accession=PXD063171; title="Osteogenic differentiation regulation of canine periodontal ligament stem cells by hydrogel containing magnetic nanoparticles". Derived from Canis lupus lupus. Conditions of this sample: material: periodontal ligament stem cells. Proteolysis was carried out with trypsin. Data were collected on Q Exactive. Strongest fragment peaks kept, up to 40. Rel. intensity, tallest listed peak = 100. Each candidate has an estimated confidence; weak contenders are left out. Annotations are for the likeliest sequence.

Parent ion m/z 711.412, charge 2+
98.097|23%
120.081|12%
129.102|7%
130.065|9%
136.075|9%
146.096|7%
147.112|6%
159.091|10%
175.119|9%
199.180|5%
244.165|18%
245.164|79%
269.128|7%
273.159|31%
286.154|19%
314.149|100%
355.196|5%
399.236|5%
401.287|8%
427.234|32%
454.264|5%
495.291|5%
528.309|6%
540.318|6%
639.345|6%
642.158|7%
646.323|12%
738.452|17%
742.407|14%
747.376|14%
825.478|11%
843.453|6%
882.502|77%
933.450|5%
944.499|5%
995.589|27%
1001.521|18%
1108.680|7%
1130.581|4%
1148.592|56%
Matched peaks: 314.149 b2, 882.502 y9, 427.234 b3, 995.589 y10, 286.154 a2, 244.165 y2, 738.452 y7, 825.478 y8, 159.091 imm. W, 1108.680 y11, 129.102 y1-H2O, 528.309 y5, 147.112 y1, 540.318 b4, 355.196 y3-NH3, 495.291 internal-PLVGQ, 399.236 a3
Potential peptides:
#1 [Formyl]-WVLIGSPLVGQPK, 90%
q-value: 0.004